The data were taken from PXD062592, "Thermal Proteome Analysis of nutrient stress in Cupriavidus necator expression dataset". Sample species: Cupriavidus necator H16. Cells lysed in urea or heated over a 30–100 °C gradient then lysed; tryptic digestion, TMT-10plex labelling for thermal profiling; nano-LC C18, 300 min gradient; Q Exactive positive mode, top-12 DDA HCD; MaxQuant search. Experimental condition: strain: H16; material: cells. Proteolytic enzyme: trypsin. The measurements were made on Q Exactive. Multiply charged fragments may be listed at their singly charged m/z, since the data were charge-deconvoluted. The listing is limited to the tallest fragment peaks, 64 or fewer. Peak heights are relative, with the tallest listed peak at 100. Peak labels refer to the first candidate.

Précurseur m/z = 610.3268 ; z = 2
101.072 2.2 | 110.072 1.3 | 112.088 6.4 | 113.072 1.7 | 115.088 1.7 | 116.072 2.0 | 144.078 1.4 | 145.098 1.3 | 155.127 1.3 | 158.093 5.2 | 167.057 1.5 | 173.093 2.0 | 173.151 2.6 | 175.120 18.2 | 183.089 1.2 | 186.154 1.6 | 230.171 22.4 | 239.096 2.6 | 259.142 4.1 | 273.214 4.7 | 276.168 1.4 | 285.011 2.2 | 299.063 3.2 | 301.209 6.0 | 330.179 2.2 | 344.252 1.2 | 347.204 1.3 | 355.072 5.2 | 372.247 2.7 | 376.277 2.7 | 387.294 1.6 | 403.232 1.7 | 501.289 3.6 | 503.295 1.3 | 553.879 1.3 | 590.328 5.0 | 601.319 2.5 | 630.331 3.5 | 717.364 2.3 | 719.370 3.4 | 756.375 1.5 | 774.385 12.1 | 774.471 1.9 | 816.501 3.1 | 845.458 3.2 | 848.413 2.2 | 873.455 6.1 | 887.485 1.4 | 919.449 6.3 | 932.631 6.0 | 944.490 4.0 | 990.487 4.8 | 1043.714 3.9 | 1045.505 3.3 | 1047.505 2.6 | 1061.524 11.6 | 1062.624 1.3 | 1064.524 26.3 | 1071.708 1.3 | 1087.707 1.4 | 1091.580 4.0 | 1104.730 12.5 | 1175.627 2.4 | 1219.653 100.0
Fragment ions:
y1	175.120
y2	276.168
y3	347.204
y5	503.295
y6	590.328
y7	719.370
y8	848.413
y9	919.449
b1	301.209
b2	372.247
b3	501.289
b4	630.331
b5	717.364
b6	774.385
b7	873.455
b8	944.490
y1-NH3	158.093
y2-NH3	259.142
y3-NH3	330.179
b6-H2O	756.375
a1	273.214
a2	344.252
a7	845.458
precursor-H2O^2	601.319
precursor	1219.653
immonium R-NH3	112.088
whole tag	230.171
Sequence: [TMT6plex]-AAEESGVATR
Probability correct: 0.99
Other contenders: nothing close
Chemical formula: C47[13C]4H87N14[15N]O19; Calculated monoisotopic mass: 1218.6407 Da; Precursor error: -1.4 ppm; Cleavages seen: 9 of 9; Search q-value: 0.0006; Protein match: Malic enzyme (NADP) (maeB, Q0KCX7); Position in protein: 414-423; Species: Cupriavidus necator; Order taken from the database: none